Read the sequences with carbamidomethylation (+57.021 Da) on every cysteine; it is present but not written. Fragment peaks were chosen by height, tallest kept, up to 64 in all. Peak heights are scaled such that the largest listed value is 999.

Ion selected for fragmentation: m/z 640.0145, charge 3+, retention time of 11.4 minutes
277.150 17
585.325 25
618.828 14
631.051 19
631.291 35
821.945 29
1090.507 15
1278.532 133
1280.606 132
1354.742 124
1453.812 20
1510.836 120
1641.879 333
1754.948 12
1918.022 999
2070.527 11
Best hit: YLMGVGKPEDLVEGVRR
Reliability: 0.90
Molecular formula: C84H140N24O25S
Monoisotopic mass: 1917.0142 Da
Precursor mass error: +3.9 ppm
From protein: Queuine tRNA-ribosyltransferase (tgt, P0A849)
Position in protein: 242-258
Species: Escherichia coli
Observed mass: 1917.022 Da
Order not shown by the fragments: G6-K7, P8-D10, L11-R17
Annotation: y10(2+) (585.325); y12 (1354.742); y13 (1453.812); y14 (1510.836); y15 (1641.879); y16 (1754.948); b2 (277.150); b10 (1090.507); precursor (1918.022)

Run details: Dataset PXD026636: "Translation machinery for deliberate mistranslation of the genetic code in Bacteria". Species of origin: Escherichia coli. Sample details: material: affinity-purified GFP-mCherry reporter protein; extract: trypsin and chymotrypsin digest. The protease used was trypsin. Acquisition was done on timsTOF Pro.